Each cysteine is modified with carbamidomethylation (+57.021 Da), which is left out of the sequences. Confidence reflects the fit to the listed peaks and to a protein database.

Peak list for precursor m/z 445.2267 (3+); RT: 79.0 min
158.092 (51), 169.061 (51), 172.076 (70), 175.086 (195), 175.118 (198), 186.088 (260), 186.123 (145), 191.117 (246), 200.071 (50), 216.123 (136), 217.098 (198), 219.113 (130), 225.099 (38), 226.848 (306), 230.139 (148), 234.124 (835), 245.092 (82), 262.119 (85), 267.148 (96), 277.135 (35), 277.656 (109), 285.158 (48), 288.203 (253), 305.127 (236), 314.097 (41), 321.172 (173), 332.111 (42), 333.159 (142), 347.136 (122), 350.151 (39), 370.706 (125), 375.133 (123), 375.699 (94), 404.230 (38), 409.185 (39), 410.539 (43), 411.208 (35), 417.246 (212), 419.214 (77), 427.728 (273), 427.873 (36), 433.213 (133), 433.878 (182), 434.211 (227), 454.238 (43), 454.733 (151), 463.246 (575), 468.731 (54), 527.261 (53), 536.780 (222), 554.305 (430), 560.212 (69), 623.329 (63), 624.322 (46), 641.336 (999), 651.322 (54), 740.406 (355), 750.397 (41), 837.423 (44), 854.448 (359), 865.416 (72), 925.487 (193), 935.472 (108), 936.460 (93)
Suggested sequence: NFFANVSHELR
Estimated probability: 99%
Modified residues: none
Calculated mass: 1332.6575 Da
Mass error: +0.6 ppm
Backbone bonds with an ion: 9 of 10
Protein: Phosphate regulon sensor protein PhoR (phoR, P08400)
Order taken from the database: N1-F2
Marked peaks: 641.336 y5 | 234.124 a2 | 463.246 y8(2+) | 554.305 y4 | 854.448 y7 | 740.406 y6 | 427.728 y7(2+) | 186.088 internal-AN | 288.203 y2 | 191.117 internal-FA-CO | 536.780 y9(2+) | 417.246 y3 | 175.118 y1 | 925.487 y8 | 321.172 y5(2+) | 454.733 y8-NH3(2+) | 219.113 internal-FA | 370.706 y6(2+) | 277.656 y4(2+) | 262.119 b2 | 245.092 b2-NH3 | 419.214 y7-NH3(2+) | 623.329 y5-H2O | 158.092 y1-NH3 | 285.158 internal-ANV | 837.423 y7-NH3 | 454.238 y8-H2O(2+) | 409.185 b3 | 225.099 internal-SH

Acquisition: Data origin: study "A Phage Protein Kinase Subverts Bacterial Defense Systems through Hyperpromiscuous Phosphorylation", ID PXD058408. Sample origin: Escherichia coli. Recorded for this sample: material: cells. Cleavage enzyme: trypsin. Spectra were acquired by HCD fragmentation.